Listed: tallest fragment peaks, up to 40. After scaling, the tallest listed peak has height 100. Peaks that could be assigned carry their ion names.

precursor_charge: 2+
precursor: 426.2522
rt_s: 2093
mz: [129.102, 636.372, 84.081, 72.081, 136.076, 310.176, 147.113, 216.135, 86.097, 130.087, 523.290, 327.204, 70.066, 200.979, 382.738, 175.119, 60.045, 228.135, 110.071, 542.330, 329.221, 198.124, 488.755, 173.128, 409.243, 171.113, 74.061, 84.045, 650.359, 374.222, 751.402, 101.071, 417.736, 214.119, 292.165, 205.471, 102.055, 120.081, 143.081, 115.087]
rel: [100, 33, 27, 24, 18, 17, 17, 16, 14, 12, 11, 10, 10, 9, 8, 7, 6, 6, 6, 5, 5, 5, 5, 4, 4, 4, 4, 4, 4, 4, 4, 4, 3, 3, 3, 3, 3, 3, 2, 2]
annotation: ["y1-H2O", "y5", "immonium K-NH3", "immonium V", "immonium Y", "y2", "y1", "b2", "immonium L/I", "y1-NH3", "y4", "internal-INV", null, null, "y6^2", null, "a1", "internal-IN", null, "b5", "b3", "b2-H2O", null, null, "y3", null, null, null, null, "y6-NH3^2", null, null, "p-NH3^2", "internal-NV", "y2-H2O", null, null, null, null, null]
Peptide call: SKINVYK
Certainty: confident
Other contenders: n/a
Precursor mass error: -1.6 ppm
Explained intensity: 82%
Cleavages seen: 6 of 6
Protein: Nucleolar protein 16 (NOP16, Q9Y3C1)
Protein positions: 150-156
Organism: Homo sapiens
Observed mass: 850.490 Da

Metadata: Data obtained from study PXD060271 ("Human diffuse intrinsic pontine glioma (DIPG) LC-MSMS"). Organism of origin: Homo sapiens. The sample: material: cells; extract: anti-Flag immunoprecipitation. The protease here was trypsin. Acquisition: HCD on Q Exactive HF.